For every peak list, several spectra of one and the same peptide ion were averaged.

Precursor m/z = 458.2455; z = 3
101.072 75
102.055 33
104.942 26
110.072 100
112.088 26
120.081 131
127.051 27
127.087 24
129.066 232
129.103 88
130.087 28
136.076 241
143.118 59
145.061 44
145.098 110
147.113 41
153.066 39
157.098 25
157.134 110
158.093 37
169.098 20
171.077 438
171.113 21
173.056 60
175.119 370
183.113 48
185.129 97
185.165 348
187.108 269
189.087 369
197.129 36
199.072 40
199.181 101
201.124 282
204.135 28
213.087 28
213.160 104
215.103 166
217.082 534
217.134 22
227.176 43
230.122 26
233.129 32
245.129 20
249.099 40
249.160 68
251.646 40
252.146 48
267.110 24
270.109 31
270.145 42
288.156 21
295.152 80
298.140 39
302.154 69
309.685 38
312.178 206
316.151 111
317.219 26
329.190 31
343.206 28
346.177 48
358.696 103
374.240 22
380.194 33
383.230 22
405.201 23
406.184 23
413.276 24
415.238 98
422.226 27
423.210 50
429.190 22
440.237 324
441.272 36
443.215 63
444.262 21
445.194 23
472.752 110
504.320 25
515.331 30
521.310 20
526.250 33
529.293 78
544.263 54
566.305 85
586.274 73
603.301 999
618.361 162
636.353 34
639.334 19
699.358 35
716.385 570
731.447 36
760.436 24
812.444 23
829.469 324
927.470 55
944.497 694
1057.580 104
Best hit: TDVIDLLYQHR, 0.99
Modified residues: none
Chemical formula: C61H97N17O19
Matched intensity: 69%
Backbone bonds with an ion: 9 of 10
Marked peaks: 101.072 imm. Q | 110.072 imm. H | 112.088 imm. R-NH3 | 136.076 imm. Y | 158.093 y(1)-NH3 | 175.119 y(1) | 185.165 int(VI-CO) | 187.108 int(DV-CO) | 189.087 a(2) | 199.072 b(2)-H2O | 199.181 int(LL-CO) | 213.160 int(VI) | 215.103 int(DV) | 217.082 b(2) | 227.176 int(LL) | 288.156 a(3) | 295.152 y(2)-NH3 | 298.140 b(3)-H2O | 302.154 y(4)^2 | 312.178 y(2) | 316.151 b(3) | 358.696 y(5)^2 | 415.238 y(6)^2 | 422.226 y(3)-H2O | 423.210 y(3)-NH3 | 429.190 int(YQH) | 440.237 y(3) | 441.272 int(VIDL) | 443.215 int(DVID) | 472.752 y(7)^2 | 526.250 b(5)-H2O | 529.293 y(8)^2 | 544.263 b(5) | 586.274 y(4)-NH3 | 603.301 y(4) | 639.334 b(6)-H2O | 699.358 y(5)-NH3 | 716.385 y(5) | 812.444 y(6)-NH3 | 829.469 y(6) | 927.470 y(7)-NH3 | 944.497 y(7) | 1057.580 y(8)

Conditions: Sampled organism(s): Escherichia coli. The experiment used HCD for fragmentation.